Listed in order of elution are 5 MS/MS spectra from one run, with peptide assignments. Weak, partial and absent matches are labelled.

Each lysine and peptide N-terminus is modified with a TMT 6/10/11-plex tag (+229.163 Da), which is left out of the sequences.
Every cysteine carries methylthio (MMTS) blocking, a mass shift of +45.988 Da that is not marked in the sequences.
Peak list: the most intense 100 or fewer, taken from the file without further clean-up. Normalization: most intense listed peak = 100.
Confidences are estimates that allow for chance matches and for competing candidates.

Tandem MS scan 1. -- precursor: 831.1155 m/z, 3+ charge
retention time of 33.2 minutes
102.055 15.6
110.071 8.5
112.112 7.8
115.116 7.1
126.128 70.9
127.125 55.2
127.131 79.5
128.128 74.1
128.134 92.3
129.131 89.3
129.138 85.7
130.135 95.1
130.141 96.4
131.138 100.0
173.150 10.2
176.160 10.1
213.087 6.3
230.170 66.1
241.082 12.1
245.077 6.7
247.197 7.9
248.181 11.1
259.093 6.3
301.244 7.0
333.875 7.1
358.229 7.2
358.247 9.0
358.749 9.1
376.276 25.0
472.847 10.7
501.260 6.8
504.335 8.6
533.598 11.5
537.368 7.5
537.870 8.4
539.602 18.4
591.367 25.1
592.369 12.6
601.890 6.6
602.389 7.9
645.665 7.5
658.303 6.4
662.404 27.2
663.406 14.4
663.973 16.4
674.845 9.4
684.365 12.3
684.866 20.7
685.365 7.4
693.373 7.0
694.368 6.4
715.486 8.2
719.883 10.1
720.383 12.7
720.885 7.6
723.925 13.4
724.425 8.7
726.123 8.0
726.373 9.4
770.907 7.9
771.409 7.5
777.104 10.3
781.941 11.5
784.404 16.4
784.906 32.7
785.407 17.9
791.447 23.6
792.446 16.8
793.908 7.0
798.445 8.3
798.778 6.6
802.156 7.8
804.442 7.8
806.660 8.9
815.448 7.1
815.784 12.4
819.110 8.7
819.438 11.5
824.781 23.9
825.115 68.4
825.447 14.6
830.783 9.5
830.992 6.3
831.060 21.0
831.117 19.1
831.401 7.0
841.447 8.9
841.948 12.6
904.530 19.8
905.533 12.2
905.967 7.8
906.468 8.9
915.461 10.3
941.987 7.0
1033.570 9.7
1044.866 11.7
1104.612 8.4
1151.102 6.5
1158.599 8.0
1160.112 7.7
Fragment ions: y1 +K 376.276, y2 +Q 504.335, y3 +S 591.367, y4 +A 662.404, y5 +E 791.447, y6 +L 904.530, y7 +E 1033.570, y8 +A 1104.612, b1 +Q 358.229, b2 +K 715.486, b2(2+) 358.247, b7(2+) 694.368, b11(2+) 915.461, b10-H2O(2+) 841.948, b12-H2O(2+) 941.987, parent-H2O(3+) 825.115, parent(3+) 831.117, immonium E 102.055, cleaved tag 230.170, reporter ion 126.128, reporter ion 127.125, reporter ion 127.131, reporter ion 128.128, reporter ion 128.134, reporter ion 129.131, reporter ion 129.138, reporter ion 130.135, reporter ion 130.141, reporter ion 131.138, y3 isotope 592.369, y4 isotope 663.406, y5 isotope 792.446, parent-H2O(3+) isotope 825.447, y6 isotope 905.533
What it could be:
1. QKYEETQAELEASQK with a sodium ion in place of a proton (+21.982 Da) (unlocalised) (prob. 0.90)
Source protein: Myosin-4 (Myh4, Q5SX39)
Measured neutral mass: 2490.325 Da

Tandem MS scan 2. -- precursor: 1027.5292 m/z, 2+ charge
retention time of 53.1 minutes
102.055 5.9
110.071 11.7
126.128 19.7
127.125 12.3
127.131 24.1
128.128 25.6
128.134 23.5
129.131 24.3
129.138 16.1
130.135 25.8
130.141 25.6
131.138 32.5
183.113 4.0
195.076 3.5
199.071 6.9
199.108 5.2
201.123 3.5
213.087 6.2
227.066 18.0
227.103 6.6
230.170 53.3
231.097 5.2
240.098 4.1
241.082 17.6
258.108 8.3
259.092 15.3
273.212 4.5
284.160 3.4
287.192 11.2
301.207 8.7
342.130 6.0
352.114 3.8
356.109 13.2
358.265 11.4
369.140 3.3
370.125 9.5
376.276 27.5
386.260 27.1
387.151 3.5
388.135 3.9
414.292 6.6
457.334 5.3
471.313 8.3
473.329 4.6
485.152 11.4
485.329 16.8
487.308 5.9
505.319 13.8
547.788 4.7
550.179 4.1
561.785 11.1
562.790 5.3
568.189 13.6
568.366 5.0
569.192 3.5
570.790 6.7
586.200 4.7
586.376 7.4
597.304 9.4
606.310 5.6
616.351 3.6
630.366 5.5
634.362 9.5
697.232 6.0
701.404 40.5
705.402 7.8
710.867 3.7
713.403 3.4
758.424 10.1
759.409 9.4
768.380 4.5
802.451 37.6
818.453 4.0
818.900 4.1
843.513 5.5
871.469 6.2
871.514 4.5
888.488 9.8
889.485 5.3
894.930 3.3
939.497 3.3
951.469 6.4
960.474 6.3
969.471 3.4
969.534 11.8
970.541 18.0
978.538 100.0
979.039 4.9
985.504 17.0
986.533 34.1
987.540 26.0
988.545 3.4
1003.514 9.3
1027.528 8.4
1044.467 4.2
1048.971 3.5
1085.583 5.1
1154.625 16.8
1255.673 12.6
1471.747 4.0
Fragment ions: y1 +K 376.276, y2 +E 505.319, y3 +E 634.362, y4 +A 705.402, y5 +P 802.451, b1 +G 287.192, b2 +V 386.260, b3 +V 485.329, b7 951.469, y2-H2O 487.308, y3-H2O 616.351, y6-H2O 871.469, y7-H2O 970.541, y10-H2O 1255.673, y12-H3PO4 1471.747, b4-H3PO4 568.366, b10-H3PO4 1154.625, a2 358.265, a3 457.334, parent-H3PO4(2+) 978.538, parent(2+) 1027.528, int. VSP 284.160, immonium E 102.055, cleaved tag 230.170, reporter ion 126.128, reporter ion 127.125, reporter ion 127.131, reporter ion 128.128, reporter ion 128.134, reporter ion 129.131, reporter ion 129.138, reporter ion 130.135, reporter ion 130.141, reporter ion 131.138, parent-H3PO4(2+) isotope 979.039
What it could be:
1. GVVT[+79.9663]N[+0.9840]GLDVSPAEEK (prob. 0.90)
PTMs: phosphorylation on T4 and deamidation on N5
Cleavages seen: 9 of 14
Source protein: Neurofilament medium polypeptide (Nefm, P08553)
Measured neutral mass: 2053.044 Da

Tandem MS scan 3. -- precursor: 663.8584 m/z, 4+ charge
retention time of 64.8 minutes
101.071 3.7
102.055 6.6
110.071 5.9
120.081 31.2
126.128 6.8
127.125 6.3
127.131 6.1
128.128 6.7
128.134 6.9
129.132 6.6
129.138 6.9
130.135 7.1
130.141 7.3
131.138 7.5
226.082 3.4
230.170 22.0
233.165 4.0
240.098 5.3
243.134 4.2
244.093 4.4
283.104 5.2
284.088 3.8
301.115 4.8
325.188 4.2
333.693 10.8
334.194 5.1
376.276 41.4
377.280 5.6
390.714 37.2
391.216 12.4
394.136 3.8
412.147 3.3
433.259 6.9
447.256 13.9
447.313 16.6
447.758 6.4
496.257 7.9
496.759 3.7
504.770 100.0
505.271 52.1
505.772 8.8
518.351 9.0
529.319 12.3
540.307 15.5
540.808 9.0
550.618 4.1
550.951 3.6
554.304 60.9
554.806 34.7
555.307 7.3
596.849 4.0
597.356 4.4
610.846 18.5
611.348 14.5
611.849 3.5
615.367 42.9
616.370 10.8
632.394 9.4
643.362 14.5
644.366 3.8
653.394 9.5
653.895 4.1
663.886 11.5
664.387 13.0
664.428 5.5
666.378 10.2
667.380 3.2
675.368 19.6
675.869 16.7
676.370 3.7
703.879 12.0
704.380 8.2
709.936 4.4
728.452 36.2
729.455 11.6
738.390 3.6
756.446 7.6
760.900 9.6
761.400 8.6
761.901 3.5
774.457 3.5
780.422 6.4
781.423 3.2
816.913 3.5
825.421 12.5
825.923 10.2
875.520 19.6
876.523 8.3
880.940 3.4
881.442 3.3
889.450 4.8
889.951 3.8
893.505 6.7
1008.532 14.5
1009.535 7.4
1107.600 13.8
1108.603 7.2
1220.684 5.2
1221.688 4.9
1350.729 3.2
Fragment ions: -
What it could be: unassigned
Measured neutral mass: 2651.404 Da

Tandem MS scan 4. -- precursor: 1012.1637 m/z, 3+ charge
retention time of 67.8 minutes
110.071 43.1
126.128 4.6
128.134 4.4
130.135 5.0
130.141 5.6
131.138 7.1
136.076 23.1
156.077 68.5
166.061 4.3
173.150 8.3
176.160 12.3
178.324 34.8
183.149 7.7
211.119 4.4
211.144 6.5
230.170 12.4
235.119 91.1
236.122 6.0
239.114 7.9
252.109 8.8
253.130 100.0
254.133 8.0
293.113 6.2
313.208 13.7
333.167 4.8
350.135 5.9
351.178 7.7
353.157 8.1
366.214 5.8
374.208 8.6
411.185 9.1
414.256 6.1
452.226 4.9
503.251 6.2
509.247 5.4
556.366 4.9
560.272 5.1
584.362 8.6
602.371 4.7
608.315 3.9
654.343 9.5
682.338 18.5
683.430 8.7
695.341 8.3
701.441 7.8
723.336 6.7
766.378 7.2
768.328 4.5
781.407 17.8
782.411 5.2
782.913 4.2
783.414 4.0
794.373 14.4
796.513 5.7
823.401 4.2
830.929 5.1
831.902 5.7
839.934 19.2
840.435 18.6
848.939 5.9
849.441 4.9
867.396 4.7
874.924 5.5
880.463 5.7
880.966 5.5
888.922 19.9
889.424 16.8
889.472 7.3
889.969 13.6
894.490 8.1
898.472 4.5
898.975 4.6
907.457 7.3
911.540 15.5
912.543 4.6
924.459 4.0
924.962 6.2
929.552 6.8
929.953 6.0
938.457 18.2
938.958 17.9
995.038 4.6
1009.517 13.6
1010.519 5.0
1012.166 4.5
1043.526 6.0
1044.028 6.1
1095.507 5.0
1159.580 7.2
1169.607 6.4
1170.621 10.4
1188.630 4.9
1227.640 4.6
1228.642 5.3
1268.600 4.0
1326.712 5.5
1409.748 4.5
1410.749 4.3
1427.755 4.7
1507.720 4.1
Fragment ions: y1 +H 156.077, y2 +P 253.130, y3 +L 366.214, y10 1159.580, b1 +T[+79.9663] 411.185, b4 +TGI 682.338, b5 +V 781.407, b6 +L 894.490, b7 +D 1009.517, b10 +SGD 1268.600, b14(2+) 831.902, b15(2+) +N 888.922, b16(2+) +V 938.457, b18(2+) +PI 1043.526, y2-H2O 235.119, b2-H3PO4 414.256, b4-H3PO4 584.362, b5-H3PO4 683.430, b6-H3PO4 796.513, b7-H3PO4 911.540, b10-H3PO4 1170.621, b11-H3PO4 1227.640, b12-H3PO4 1326.712, b13-H3PO4 1427.755, b13-H2O 1507.720, b15-H3PO4(2+) 839.934, b16-H3PO4(2+) 889.472, a4 654.343, parent(3+) 1012.166, int. PI-CO 183.149, int. TH-CO 211.119, int. PI 211.144, int. TH 239.114, int. HN 252.109, int. YE 293.113, int. YEG 350.135, int. HNV 351.178, int. THN 353.157, int. PIY 374.208, int. VTHN 452.226, int. PIYE 503.251, int. PIYEG 560.272, int. PIYEGY 723.336, immonium H 110.071, immonium Y 136.076, cleaved tag 230.170, reporter ion 126.128, reporter ion 128.134, reporter ion 130.135, reporter ion 130.141, reporter ion 131.138, y2-H2O isotope 236.122, y2 isotope 254.133, b5 isotope 782.411, b5 2nd isotope 783.414, b15-H3PO4(2+) isotope 840.435, b15(2+) isotope 889.424, b16-H3PO4(2+) isotope 889.969, b7-H3PO4 isotope 912.543, b16(2+) isotope 938.958, b7 isotope 1010.519, b18(2+) isotope 1044.028, b11-H3PO4 isotope 1228.642
What it could be:
1. T[+79.9663]TGIVLDSGDGVTHNVPIYEGYALPH (prob. 0.98)
PTMs: phosphorylation on T1
Cleavages seen: 13 of 25
Measured neutral mass: 3033.469 Da

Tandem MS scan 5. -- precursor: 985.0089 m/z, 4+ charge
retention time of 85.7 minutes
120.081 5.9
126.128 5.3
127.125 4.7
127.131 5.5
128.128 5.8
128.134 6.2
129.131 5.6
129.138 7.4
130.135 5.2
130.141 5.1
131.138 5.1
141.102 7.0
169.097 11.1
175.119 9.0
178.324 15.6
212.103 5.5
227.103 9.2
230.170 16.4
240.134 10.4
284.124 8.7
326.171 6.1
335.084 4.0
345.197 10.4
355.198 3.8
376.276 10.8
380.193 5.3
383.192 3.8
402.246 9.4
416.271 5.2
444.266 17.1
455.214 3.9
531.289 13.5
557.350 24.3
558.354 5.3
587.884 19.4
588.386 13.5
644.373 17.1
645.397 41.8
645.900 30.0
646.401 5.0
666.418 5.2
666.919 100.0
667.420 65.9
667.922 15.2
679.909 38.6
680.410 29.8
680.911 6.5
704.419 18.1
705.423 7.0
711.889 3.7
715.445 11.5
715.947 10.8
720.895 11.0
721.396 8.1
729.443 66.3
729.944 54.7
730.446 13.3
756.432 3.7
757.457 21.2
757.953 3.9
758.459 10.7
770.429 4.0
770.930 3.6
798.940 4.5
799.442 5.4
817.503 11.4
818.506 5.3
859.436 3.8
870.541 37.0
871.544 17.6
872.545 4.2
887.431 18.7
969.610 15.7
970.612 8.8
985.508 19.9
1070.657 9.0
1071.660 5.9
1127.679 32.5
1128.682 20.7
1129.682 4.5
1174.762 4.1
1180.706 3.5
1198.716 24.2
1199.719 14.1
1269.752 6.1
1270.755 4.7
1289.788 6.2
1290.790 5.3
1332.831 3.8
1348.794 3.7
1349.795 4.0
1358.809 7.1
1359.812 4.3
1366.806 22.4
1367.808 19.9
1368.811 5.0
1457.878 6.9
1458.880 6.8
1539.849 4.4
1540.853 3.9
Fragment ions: y1 +R 175.119, y3 +NL 402.246, y4 +E 531.289, y5 +L 644.373, y6 +L 757.457, y7 +I 870.541, y8 +V 969.610, y9 +T 1070.657, y10 +G 1127.679, y11 +A 1198.716, y12 +A 1269.752, y13 +P 1366.806, b1 +D 345.197, b2 +V 444.266, b3 +L 557.350, b4 +F 704.419, b5 +L 817.503, b6 +K 1174.762, b6(2+) 587.884, b7 +D 1289.788, b7(2+) 645.397, y11-H2O 1180.706, y13-H2O 1348.794, a2 416.271, int. PA-CO 141.102, int. PA 169.097, int. NP 212.103, int. PE 227.103, int. PAA 240.134, int. GPE 284.124, int. PEV 326.171, int. CAN 335.084, int. VGPE 383.192, int. PEVE 455.214, immonium F 120.081, cleaved tag 230.170, reporter ion 126.128, reporter ion 127.125, reporter ion 127.131, reporter ion 128.128, reporter ion 128.134, reporter ion 129.131, reporter ion 129.138, reporter ion 130.135, reporter ion 130.141, reporter ion 131.138, b3 isotope 558.354, b6(2+) isotope 588.386, b7(2+) isotope 645.900, b7(2+) 2nd isotope 646.401, b4 isotope 705.423, y6 isotope 758.459, b5 isotope 818.506, y7 isotope 871.544, y7 2nd isotope 872.545, y8 isotope 970.612, y9 isotope 1071.660, y10 isotope 1128.682, y10 2nd isotope 1129.682, y11 isotope 1199.719, y12 isotope 1270.755, b7 isotope 1290.790, y13-H2O isotope 1349.795, y13 isotope 1367.808, y13 2nd isotope 1368.811
What it could be:
1. DVLFLKDCVGPEVEN[+0.9840]ACANPAAGTVILLENLR with an M+2 precursor (prob. 0.55)
2. DVLFLKDCVGPEVENACANPAAGTVILLENLR with an M+3 precursor (prob. 0.30)
3. DVLFLKDCVGPEVENACAN[+0.9840]PAAGTVILLENLR with an M+2 precursor (prob. 0.05)
Either deamidation, or the instrument picked a heavier isotope.
Source protein: Phosphoglycerate kinase 1 (Pgk1, P09411)
Measured neutral mass: 3936.006 Da (M+2 peak)

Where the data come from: The sample originates from Mus musculus. Recorded for this sample: strain: C57BL/6J; material: quadriceps muscle; extract: TiO2 phosphopeptide enrichment (acetyl-lysine flow-through); sex: male; mixed groups: young, aged, aged + Corylin, pooled reference. The enzyme used for digestion was trypsin. Tandem mass spectra were obtained on Orbitrap Fusion Lumos.